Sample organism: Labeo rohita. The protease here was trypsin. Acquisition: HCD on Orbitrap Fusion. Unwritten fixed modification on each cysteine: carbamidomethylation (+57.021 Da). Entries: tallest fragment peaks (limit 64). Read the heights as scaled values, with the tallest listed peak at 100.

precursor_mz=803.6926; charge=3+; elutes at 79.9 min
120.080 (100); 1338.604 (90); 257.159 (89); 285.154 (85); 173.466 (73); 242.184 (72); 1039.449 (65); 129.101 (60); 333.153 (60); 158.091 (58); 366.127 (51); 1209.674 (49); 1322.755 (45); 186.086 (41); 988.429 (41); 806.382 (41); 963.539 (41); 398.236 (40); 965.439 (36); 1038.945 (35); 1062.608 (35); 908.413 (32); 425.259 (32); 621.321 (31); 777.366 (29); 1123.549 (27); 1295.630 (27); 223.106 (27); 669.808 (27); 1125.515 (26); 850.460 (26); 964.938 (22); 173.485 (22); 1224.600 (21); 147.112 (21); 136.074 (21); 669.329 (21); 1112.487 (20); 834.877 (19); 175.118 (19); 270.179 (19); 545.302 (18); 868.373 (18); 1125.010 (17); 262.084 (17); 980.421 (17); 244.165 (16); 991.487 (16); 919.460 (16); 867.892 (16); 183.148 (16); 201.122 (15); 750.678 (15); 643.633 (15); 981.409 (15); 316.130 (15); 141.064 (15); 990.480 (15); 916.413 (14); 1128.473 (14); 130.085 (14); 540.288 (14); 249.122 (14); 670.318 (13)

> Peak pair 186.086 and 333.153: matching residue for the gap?
The two peaks differ by 147.067; this matches phenylalanine (F), residue mass 147.068.

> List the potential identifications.
NAFTCFDEEATGFIHEDHLR (prob. 99%)

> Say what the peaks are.
* 120.080 = immonium F
* 158.091 = a2
* 175.118 = y1
* 186.086 = b2
* 316.130 = b3-NH3
* 333.153 = b3
* 425.259 = y3
* 540.288 = y4
* 669.329 = y5
* 777.366 = y13^2+
* 806.382 = y6
* 834.877 = y14^2+
* 908.413 = y15^2+
* 919.460 = y7
* 988.429 = y16^2+
* 1038.945 = y17^2+
* 1039.449 = y17^2+ isotope
* 1112.487 = y18^2+
* 1123.549 = y9
* 1224.600 = y10
* 1295.630 = y11

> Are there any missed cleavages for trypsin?
It has none.

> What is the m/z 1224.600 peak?
The peak at m/z 1224.600 is y10: the last 10 residues (TGFIHEDHLR), charge 1+.

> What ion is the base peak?
m/z 120.080, ion immonium F, the immonium ion of phenylalanine.